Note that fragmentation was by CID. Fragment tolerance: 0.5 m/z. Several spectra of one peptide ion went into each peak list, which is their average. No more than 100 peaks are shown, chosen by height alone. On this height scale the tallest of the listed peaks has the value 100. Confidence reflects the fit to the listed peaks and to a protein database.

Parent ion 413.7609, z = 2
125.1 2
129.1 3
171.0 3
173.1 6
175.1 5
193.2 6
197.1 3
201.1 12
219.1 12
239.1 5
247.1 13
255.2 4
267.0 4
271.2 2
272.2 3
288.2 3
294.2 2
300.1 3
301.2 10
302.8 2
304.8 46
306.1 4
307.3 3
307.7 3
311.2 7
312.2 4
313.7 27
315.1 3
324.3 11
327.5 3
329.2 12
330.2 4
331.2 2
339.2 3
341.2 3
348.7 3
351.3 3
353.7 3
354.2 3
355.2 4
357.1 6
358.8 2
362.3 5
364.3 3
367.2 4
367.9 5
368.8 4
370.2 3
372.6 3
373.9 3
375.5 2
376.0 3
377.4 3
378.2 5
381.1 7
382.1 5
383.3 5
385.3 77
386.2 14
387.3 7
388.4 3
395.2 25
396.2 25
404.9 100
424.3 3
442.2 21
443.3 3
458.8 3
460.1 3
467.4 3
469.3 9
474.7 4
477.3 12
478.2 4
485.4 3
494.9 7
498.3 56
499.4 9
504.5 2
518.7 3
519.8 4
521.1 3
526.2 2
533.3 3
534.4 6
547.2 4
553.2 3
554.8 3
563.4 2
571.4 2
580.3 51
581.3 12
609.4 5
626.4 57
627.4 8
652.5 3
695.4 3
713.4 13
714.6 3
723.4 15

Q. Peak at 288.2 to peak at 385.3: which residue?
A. A difference of 97.1 is observed; it matches proline (P), residue mass 97.1.

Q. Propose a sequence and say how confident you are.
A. LSQLPLR (99%)

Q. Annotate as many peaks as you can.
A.
173.1 a2
175.1 y1
201.1 b2
271.2 y2-NH3
288.2 y2
301.2 a3
311.2 b3-H2O
313.7 y5²⁺
329.2 b3
367.2 y3-H2O
385.3 y3
386.2 y3 13C
404.9 precursor-H2O²⁺
442.2 b4
443.3 b4 13C
498.3 y4
499.4 y4 13C
609.4 y5-NH3
626.4 y5
627.4 y5 13C
695.4 y6-H2O
713.4 y6
714.6 y6 13C

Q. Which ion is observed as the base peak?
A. Peak at m/z 404.9, assigned precursor-H2O²⁺: the whole peptide after loss of water.

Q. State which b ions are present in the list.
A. b2, b3 and b4.

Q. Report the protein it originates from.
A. Actin-related protein 2/3 complex subunit 1 (arc1, P78774), residues 249 to 255.